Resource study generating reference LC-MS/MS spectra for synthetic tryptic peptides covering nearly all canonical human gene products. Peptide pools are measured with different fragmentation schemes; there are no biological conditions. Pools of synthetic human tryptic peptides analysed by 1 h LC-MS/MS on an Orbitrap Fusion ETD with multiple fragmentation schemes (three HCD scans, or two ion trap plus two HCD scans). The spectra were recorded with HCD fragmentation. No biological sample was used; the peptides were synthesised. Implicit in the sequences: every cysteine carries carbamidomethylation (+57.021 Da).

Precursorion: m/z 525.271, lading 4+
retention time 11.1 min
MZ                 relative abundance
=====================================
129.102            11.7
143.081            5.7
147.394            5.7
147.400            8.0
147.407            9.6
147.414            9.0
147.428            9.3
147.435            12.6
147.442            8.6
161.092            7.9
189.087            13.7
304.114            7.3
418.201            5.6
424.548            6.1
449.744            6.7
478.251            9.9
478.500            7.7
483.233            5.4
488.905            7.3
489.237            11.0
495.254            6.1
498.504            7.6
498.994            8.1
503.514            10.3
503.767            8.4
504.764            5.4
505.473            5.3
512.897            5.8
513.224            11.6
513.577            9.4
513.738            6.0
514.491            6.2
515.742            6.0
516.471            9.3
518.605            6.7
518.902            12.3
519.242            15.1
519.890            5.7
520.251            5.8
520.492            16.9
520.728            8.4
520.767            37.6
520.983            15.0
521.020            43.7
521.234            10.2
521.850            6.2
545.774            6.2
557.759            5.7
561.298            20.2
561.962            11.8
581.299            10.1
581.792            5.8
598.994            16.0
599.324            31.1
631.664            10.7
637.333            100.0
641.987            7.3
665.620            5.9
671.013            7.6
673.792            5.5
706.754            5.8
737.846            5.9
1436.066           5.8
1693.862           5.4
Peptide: STDLVRHQATHTGERPHR (90%)
Modifications: none; Explained intensity: 49%; Backbone bonds with an ion: 8 of 17; Neutral mass: 2097.055 Da; Stretches of unproven order: V5-Q8, H11-H17
Marked peaks:
a(2)+: 161.092
b(2)+: 189.087
b(3)+: 304.114
y(16)++++: 478.251
y(16)++++ isotope: 478.500
y(8)++: 495.254
y(17)++++: 503.514
y(17)++++ isotope: 503.767
b(9)++: 504.764
precursor-H2O++++: 520.767
precursor-NH3++++: 521.020
y(9)++: 545.774
y(14)+++: 561.298
y(10)++: 581.299
y(15)+++: 598.994
y(15)+++ isotope: 599.324
y(16)+++: 637.333
b(17)+++: 641.987
y(17)+++: 671.013